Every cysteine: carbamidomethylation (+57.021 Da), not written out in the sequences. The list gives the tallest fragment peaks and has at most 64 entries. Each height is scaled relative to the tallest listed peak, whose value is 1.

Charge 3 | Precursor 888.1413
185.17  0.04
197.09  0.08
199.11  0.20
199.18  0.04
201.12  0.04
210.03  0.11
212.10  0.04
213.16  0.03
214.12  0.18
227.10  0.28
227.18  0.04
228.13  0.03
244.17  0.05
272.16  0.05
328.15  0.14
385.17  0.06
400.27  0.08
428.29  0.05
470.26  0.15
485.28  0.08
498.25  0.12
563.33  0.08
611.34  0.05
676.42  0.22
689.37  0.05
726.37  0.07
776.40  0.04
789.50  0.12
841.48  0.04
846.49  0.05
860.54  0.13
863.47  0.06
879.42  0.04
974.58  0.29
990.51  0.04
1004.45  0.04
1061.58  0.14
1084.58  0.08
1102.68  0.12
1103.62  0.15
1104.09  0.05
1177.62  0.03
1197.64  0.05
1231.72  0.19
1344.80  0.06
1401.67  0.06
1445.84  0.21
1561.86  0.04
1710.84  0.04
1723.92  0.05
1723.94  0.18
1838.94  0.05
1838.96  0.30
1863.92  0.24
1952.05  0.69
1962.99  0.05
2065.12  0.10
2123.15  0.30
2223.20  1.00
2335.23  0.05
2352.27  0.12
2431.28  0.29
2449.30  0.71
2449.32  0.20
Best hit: VNPETGIIDYDTLEKNAILYRPK (99%)
Elemental formula: C120H192N30O38
Explained intensity: 73%
Cleavages seen: 19 of 22
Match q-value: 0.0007
Protein: Serine hydroxymethyltransferase, cytosolic (SHM2, P37291)
Protein's organism: Saccharomyces cerevisiae
Measured neutral mass: 2661.402 Da
Fragment matches: 197.09 = b2-NH3+; 199.11 = internal PE-CO; 199.18 = internal II-CO; 212.10 = internal NP; 214.12 = b2+; 227.10 = internal PE; 227.18 = internal II; 244.17 = y2+; 272.16 = internal TGI; 328.15 = internal PET; 385.17 = internal PETG; 400.27 = y3+; 498.25 = internal PETGI; 563.33 = y4+; 676.42 = y5+; 789.50 = y6+; 860.54 = y7+; 974.58 = y8+; 1061.58 = y18++; 1102.68 = y9+; 1231.72 = y10+; 1344.80 = y11+; 1445.84 = y12+; 1723.94 = y14+; 1838.96 = y15+; 1952.05 = y16+; 2065.12 = y17+; 2223.20 = y19+; 2335.23 = y20-NH3+; 2352.27 = y20+; 2431.28 = y21-H2O+; 2449.30 = y21+

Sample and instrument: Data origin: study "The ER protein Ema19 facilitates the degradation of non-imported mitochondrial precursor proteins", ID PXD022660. Species listed for the study: Chlamydomonas reinhardtii and Saccharomyces cerevisiae. Sample conditions: material: cell lysate; medium: full medium with 2% glucose; extract: GFP-Trap co-immunoprecipitation, on-bead tryptic digest. Proteolysis was carried out with trypsin. For these measurements the instrument was Q Exactive HF. Fragment m/z values are singly charged equivalents where a charge could be assigned, and as recorded otherwise.